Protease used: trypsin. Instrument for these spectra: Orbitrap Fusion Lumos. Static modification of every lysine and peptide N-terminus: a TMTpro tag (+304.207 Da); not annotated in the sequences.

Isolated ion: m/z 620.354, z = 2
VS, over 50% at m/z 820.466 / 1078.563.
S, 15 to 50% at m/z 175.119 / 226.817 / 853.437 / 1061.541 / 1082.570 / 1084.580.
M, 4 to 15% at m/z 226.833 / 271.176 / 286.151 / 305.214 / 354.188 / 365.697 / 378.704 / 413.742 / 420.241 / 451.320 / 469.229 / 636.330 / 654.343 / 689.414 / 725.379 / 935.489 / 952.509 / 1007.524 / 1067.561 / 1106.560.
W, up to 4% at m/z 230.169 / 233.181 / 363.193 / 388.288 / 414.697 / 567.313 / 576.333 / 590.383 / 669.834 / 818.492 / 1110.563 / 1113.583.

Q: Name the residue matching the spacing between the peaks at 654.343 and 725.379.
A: The match is alanine (A): gap 71.036, residue mass 71.037.

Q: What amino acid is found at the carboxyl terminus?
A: Residue: arginine (R).

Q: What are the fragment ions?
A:
820.466 y7
853.437 b5
175.119 y1
725.379 b4
420.241 b1
952.509 b6
654.343 b3
305.214 intact tag
935.489 b6-NH3
636.330 b3-H2O
271.176 y2-NH3
567.313 b2

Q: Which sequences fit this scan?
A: DFSAQVLR, very strong, 99%

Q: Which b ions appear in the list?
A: b1, b2, b3, b4, b5 and b6.

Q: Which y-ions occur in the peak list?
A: y1 and y7.

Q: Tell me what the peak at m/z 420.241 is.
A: m/z 420.241 represents b1, namely the first residue (D), charge 1+.